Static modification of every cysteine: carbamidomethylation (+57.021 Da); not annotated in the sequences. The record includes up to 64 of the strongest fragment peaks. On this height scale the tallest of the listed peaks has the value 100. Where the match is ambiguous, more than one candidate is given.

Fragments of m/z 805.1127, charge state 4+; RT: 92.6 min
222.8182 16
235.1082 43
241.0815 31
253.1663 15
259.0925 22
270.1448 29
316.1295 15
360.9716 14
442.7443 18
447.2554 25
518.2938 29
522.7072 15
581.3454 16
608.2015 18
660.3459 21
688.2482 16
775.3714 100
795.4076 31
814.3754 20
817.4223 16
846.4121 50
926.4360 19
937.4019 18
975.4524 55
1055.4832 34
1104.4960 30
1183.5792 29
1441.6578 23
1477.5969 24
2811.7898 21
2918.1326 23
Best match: IRQFDDAEEEEDIWEEKEMNYATQAK
Confidence in the match: 99%
Modified residues: none
Formula: C138H205N35O52S
Backbone bonds with an ion: 14 of 25
From protein: Protein phosphatase 6 regulatory subunit 2 (ppp6r2a, A0A8P4KSE6)
Protein's organism: Dicentrarchus labrax
Neutral mass: 3216.422 Da
Residues whose order the peaks leave open: I1-D5, E10-D12, N20-Y21, T23-K26
Fragment ions: 447.2554 (y4), 518.2938 (y5), 795.4076 (y7), 926.4360 (y8), 1055.4832 (y9), 1183.5792 (y10), 1441.6578 (y12), 814.3754 (y13++), 660.3459 (b5), 775.3714 (b6), 846.4121 (b7), 975.4524 (b8), 1104.4960 (b9), 1477.5969 (b12), 253.1663 (b2-NH3), 235.1082 (internal YA), 241.0815 (internal EE-H2O), 259.0925 (internal EE), 316.1295 (internal WE)

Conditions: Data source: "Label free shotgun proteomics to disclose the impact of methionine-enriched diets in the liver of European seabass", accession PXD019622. The sample originates from Dicentrarchus labrax. The sample: material: liver; time: 85 days of feeding. The protease here was trypsin. MS/MS acquired on Q Exactive.